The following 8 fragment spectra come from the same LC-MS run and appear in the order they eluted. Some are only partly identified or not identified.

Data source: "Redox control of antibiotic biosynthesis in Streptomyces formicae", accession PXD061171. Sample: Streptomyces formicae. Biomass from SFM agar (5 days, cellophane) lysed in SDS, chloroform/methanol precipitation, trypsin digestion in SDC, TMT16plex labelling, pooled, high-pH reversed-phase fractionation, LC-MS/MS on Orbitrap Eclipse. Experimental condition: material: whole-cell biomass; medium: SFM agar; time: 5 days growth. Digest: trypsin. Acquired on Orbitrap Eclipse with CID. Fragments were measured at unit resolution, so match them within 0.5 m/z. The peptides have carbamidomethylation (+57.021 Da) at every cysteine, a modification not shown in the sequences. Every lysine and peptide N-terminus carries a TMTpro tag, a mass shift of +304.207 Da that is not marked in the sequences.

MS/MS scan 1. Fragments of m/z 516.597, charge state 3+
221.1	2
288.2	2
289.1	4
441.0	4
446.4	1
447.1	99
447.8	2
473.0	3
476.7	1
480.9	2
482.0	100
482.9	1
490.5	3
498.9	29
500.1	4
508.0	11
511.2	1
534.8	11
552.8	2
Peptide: not identified
Neutral mass: 1546.769 Da

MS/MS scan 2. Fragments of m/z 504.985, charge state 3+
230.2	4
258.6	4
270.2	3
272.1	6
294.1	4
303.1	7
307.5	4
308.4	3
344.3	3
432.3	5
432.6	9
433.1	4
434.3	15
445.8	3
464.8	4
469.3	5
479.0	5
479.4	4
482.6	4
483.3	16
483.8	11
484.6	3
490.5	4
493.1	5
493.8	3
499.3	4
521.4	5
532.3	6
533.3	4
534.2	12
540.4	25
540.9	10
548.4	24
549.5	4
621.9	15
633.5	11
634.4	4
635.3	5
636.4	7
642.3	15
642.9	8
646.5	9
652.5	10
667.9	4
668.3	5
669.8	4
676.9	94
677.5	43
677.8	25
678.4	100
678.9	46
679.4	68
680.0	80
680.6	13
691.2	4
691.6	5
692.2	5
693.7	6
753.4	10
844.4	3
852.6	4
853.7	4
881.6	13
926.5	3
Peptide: EIVYRPK - 0.70 / another sequence or form - 0.30
Neutral mass: 1511.933 Da
Peaks accounted for:
- y2, 548.4
- y6^2, 540.4
- b3, 646.5
- b5^2, 483.3
- b1 or y4^2, 434.3
- y2 M+1, 549.5

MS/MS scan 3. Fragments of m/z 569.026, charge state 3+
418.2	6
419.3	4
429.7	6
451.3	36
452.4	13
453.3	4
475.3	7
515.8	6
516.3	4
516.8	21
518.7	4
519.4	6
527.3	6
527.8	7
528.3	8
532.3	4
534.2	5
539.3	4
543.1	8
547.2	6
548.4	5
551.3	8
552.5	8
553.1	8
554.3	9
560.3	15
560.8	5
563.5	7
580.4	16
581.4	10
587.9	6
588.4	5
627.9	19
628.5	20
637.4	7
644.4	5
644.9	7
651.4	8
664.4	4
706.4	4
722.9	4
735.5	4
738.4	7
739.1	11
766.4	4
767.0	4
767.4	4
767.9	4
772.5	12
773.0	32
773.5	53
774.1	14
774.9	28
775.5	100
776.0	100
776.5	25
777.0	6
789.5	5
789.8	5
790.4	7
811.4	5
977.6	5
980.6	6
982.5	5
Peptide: none found
Neutral mass: 1704.056 Da

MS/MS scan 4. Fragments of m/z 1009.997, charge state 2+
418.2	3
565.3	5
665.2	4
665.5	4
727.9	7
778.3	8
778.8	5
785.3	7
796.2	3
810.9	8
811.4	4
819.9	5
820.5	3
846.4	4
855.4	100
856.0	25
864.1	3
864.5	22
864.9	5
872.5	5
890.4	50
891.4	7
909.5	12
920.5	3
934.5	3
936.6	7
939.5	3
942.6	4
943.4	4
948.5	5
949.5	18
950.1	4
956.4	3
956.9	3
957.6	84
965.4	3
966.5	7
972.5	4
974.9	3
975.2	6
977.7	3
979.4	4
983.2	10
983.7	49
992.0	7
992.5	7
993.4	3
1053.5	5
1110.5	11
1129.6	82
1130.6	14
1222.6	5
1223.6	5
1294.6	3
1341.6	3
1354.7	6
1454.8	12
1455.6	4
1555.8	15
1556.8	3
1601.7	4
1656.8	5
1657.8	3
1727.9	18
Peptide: unknown
Neutral mass: 2017.979 Da

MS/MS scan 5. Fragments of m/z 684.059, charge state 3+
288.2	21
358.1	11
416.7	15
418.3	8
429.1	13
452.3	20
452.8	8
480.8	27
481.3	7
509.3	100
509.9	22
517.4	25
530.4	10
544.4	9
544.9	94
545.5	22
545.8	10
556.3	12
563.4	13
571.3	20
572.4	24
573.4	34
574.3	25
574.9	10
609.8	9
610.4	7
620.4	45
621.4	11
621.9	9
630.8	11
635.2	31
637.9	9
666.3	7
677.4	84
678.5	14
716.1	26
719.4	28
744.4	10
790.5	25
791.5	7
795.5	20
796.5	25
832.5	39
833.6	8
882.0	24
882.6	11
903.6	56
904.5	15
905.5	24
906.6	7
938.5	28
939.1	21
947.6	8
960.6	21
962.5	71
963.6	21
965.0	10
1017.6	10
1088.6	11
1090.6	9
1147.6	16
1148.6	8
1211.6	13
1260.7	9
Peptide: MTAAALRAGLIGLGSMGR - 0.65 / another sequence or form - 0.35
Neutral mass: 2049.155 Da
Peaks accounted for:
- y6, 620.4
- y7, 677.4
- y8, 790.5
- y9, 903.6
- y10, 960.6
- y10^2, 480.8
- b8, 1090.6
- b10^2, 630.8
- b12^2, 716.1
- b17^2, 938.5
- a2, 509.3
- y6 M+1, 621.4
- y7 M+1, 678.5
- y8 M+1, 791.5
- y9 M+1, 904.5

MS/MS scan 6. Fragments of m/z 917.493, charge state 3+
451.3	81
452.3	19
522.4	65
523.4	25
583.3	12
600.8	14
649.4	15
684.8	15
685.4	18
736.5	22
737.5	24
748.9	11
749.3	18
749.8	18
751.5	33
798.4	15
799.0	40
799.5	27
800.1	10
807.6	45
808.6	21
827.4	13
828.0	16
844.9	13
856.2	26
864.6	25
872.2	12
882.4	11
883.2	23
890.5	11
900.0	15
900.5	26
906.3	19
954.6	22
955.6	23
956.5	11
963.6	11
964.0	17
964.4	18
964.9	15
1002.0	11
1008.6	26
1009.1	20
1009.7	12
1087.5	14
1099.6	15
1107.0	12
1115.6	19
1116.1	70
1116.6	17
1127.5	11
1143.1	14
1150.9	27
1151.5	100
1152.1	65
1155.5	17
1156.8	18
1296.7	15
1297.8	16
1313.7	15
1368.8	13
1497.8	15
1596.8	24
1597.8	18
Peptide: CYLNVGTALAEVGGSFADVAK - 0.90
Theoretical neutral mass: 2749.4606 Da
Protein match: Bona fide RidA/YjgF/TdcF/RutC subgroup (KY5_0723c, A0A291Q1Y5)
Taxon: Streptomyces formicae
Neutral mass: 2749.457 Da
Order not fixed by the main ion series: C1-L9, A10-E11, G13-F16, D18-V19
Peaks accounted for:
- y1, 451.3
- y2, 522.4
- y4, 736.5
- y5, 807.6
- b9, 1296.7
- b11^2, 748.9
- b12^2, 798.4
- b16-18^2, 963.6
- a4 or b13^2, 827.4
- y6 or b5, 954.6
- y9 or a8, 1155.5
- y1 M+1, 452.3
- y2 M+1, 523.4
- y5 M+1, 808.6

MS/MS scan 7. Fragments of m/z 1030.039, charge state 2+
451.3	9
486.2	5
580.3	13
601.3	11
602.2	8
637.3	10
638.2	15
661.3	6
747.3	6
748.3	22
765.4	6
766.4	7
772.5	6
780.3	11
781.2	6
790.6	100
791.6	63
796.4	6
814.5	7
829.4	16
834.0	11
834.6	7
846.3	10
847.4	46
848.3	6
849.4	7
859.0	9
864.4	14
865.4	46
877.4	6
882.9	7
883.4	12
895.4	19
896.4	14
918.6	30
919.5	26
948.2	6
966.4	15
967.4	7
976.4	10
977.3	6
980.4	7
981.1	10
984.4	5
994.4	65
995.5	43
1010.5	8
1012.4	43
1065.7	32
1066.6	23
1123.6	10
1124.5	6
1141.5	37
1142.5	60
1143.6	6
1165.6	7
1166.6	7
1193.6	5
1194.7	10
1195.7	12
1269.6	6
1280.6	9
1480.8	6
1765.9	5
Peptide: WM[+15.9949]AALDGEEGVEK - 0.40 / another sequence or form - 0.60
Neutral mass: 2058.063 Da
Peaks accounted for:
- y1, 451.3
- y2, 580.3
- y5, 865.4
- y6, 994.4
- b2, 638.2
- b4, 780.3
- y3-18, 661.3
- y5-18, 847.4
- y6-18, 976.4
- a6, 980.4
- b4 M+1, 781.2
- y5-18 M+1, 848.3
- y6 M+1, 995.5

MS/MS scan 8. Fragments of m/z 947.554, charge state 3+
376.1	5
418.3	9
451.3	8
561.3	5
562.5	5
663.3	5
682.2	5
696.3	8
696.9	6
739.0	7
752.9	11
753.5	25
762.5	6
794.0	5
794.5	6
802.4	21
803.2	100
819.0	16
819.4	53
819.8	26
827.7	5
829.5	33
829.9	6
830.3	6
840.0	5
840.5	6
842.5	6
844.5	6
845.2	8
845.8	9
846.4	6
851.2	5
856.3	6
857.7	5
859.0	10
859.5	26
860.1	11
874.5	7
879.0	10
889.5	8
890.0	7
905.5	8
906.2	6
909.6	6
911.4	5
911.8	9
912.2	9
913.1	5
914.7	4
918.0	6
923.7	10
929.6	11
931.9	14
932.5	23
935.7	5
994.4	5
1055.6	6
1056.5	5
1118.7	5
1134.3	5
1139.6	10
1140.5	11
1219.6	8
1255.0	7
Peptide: not identified
Neutral mass: 2839.640 Da